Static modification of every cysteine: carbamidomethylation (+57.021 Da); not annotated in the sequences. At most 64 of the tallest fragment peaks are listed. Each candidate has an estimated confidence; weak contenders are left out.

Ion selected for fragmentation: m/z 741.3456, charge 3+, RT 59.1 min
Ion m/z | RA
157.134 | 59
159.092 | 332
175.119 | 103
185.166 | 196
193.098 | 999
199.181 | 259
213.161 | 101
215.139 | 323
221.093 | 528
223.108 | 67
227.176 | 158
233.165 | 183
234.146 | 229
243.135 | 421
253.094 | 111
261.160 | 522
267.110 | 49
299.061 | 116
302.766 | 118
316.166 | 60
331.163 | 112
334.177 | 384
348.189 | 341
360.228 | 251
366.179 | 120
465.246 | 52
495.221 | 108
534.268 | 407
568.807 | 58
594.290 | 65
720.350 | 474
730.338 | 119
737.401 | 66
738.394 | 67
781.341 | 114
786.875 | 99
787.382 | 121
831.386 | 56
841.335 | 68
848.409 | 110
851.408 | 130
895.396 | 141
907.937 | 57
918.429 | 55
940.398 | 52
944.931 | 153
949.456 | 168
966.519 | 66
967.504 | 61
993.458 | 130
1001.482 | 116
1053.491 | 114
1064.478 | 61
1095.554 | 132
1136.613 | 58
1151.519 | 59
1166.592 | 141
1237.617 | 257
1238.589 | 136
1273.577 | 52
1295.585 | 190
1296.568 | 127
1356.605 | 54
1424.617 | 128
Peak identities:
  234.15 y2
  348.19 y3
  534.27 y4
  720.35 y5
  848.41 y6
  949.46 y7
  1064.48 y8
  1151.52 y9
  1424.62 y12
  781.34 y13^2
  895.40 y15^2
  944.93 y16^2
  1001.48 y17^2
  221.09 b2
  334.18 b3
  1273.58 b12
  331.16 y3-NH3
  831.39 y6-NH3
  316.17 b3-H2O
  1356.61 b13-H2O
  193.10 a2
  185.17 internal-LV-CO
  213.16 internal-LV
  253.09 internal-DH
  267.11 internal-HE
  366.18 internal-LDH
  465.25 internal-VLDH
  495.22 internal-LDHE
  159.09 imm(W)
Rank 1: GYLVLDHEGSSDTQWWNSK
Match confidence: 0.99
Chemical formula: C99H140N26O33
Theoretical neutral mass: 2221.0076 Da
From protein: RE74917p (tobi, Q9VBR6)
Species: Drosophila melanogaster
Order not fixed by the main ion series: G1-Y2, L5-D6, E8-S10, S18-K19

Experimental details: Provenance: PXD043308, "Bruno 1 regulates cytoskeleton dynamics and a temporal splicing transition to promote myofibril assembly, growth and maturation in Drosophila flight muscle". Organism of origin: Drosophila melanogaster. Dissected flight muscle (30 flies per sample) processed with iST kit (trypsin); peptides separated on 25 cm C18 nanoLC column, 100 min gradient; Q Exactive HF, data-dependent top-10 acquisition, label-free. Experimental condition: material: flight muscle. The digest was prepared with trypsin. Run on Q Exactive HF, fragmented with HCD.